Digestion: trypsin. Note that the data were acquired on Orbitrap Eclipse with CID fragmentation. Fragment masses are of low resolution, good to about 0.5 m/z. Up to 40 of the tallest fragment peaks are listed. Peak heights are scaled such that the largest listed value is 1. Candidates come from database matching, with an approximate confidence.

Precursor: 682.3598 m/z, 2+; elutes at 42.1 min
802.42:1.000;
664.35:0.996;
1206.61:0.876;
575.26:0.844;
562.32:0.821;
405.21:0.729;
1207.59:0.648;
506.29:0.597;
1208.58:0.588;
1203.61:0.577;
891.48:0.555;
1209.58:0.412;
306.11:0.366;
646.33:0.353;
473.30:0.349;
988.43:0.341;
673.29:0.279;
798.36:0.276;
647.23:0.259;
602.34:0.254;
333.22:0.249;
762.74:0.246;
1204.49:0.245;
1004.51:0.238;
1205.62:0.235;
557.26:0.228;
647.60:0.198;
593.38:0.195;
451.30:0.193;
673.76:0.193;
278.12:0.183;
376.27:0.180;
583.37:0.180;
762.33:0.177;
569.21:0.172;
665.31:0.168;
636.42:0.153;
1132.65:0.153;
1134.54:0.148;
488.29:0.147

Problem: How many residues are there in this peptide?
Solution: It has 10 residues.

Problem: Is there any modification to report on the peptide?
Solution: Yes. On the peptide: a TMTpro tag on the N-terminus.

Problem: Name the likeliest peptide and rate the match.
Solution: (tmtpro)-AADAEEIQGR, 99%

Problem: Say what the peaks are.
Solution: 802.42 y(7) | 562.32 b(3) | 891.48 b(6) | 473.30 y(4) | 988.43 y(9) | 673.29 precursor-H2O++ | 602.34 y(5) | 1004.51 b(7) | 376.27 b(1) | 762.33 b(5) | 1132.65 b(8)

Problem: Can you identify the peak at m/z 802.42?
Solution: Peak m/z 802.42 -> y(7): the last 7 residues (AEEIQGR), charge 1+.

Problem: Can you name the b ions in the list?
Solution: b1, b3, b5, b6, b7 and b8.

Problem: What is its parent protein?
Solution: PAS domain-containing protein (KY5_3563, A0A291QA57), residues 77 to 86.

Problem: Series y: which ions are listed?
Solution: y4, y5, y7 and y9.